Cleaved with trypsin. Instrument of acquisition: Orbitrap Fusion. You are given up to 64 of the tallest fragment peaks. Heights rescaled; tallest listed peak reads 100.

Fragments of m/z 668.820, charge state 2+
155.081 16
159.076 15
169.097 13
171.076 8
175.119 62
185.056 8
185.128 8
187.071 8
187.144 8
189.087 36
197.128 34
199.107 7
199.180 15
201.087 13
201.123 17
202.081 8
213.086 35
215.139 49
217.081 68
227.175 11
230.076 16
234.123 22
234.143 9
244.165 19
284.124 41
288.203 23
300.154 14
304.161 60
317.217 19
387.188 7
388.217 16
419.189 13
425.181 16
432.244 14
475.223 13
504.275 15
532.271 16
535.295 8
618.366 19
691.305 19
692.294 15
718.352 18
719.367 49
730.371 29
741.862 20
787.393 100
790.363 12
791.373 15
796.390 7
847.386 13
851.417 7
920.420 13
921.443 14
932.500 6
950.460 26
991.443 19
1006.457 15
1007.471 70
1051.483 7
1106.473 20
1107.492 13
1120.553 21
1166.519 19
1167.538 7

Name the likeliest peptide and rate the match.
1) SELGYGPETLDR, near certain, 99%

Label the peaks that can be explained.
175.119: y1, 504.275: y4, 730.371: y6, 787.393: y7, 950.460: y8, 1007.471: y9, 1120.553: y10, 217.081: b2, 387.188: b4, 189.087: a2, 284.124: int GPE, 300.154: int ELG

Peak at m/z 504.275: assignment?
The identity of the m/z 504.275 peak is y4: the last 4 residues (TLDR), charge 1+.